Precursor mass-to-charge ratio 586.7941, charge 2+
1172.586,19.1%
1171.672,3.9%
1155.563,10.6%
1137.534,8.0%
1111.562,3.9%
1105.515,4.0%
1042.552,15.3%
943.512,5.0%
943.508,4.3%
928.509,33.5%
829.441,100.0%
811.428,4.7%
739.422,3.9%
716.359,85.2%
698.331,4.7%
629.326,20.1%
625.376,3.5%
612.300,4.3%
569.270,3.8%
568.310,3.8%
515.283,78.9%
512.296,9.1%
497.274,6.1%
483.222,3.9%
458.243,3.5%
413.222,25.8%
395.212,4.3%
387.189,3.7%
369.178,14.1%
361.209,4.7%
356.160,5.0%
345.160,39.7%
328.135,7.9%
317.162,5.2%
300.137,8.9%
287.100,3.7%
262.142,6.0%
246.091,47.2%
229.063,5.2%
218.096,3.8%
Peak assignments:
* 512.296 = y4
* 625.376 = y5
* 739.422 = y6
* 943.512 = y8
* 287.100 = b3
* 361.209 = y6-H2O++
* 1172.586 = precursor
Best hit: DNGFNIHTVR (prob. 90%)
Calculated monoisotopic mass: 1171.5734 Da
Precursor mass error: +0.2 ppm
Matched intensity: 8%
Bonds covered: 5 of 9
Protein: Uncharacterized protein BruAb2_0312 (BruAb2_0312, Q579D9)
Residues: 267-276
Neutral mass: 1171.574 Da
Stretches of unproven order: D1-N2, H7-R10
Apparently also in the isolation window: MNVISNPGVDK [z=2] - b2 246.091, y2 262.142, b3 345.160, b4 458.243, y5 515.283, y6 629.326, y7 716.359, y8 829.441, y9 928.509, y10 1042.552

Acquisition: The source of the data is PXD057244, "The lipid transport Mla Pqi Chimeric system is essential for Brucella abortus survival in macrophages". Source species: Brucella abortus. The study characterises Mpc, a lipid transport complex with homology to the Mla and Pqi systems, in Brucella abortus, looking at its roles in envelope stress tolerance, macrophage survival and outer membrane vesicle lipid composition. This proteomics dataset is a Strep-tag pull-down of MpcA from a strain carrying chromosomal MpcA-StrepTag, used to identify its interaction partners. Cells lysed with DDM buffer and sonicated; avidin blocking; MpcA-StrepTag affinity purification on MagStrep XT beads; FASP tryptic digestion; LC-MS/MS on a timsTOF Pro. Recorded for this sample: material: cell lysate; extract: Strep-tag affinity pull-down of MpcA (MagStrep XT beads). The enzyme used for digestion was trypsin. Instrument: timsTOF Pro.